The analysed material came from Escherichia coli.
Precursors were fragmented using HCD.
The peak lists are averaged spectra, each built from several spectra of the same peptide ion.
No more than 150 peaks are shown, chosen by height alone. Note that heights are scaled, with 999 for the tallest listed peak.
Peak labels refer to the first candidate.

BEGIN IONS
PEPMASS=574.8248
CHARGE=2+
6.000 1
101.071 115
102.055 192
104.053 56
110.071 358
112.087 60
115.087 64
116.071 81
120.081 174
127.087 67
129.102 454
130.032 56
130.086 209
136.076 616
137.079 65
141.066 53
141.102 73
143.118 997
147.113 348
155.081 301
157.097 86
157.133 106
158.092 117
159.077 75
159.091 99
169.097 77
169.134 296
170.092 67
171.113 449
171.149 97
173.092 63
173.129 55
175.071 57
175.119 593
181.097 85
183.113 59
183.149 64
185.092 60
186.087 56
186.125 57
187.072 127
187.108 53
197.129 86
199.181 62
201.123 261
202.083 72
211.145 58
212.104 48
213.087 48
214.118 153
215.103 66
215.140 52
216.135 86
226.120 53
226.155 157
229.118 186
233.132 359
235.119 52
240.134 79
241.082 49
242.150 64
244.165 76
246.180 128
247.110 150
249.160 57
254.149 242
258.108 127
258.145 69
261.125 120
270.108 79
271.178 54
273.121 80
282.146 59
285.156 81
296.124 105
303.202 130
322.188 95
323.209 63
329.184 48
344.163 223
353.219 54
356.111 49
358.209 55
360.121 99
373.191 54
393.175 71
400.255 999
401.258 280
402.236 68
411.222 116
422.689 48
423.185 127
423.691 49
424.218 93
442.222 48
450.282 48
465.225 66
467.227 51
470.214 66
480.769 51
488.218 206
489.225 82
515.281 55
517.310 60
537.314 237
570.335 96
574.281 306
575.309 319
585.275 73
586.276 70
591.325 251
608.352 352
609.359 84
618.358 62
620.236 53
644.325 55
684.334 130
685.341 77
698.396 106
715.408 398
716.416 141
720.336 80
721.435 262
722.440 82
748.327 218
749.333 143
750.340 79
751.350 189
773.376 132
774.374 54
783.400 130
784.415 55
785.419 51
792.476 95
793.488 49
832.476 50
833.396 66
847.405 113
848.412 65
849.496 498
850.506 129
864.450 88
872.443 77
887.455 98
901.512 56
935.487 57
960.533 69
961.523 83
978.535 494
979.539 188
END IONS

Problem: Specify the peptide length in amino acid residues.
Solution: 11 residues long.

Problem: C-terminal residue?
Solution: Arginine (R).

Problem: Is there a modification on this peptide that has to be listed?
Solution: None to report.

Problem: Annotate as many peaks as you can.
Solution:
175.119,y1
322.188,y2
450.282,y3
537.314,y4
608.352,y5
721.435,y6
792.476,y7
849.496,y8
978.535,y9
171.113,b2
158.092,y1-NH3
591.325,y5-NH3
960.533,y9-H2O
480.769,y9-H2O 2+
282.146,b3-H2O
143.118,a2
242.150,internal GAL
258.108,internal EGA
400.255,internal LASK
102.055,imm(E)
112.087,imm(R-NH3)
120.081,imm(F)
401.258,internal LASK isotope
609.359,y5 isotope
722.440,y6 isotope
793.488,y7 isotope
850.506,y8 isotope
961.523,y9-H2O isotope
979.539,y9 isotope

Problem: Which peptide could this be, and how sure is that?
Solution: AVEGALASKFR 99%

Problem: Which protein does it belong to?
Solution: Succinate-semialdehyde dehydrogenase [NADP(+)] GabD (gabD, P25526), residues 273 to 283.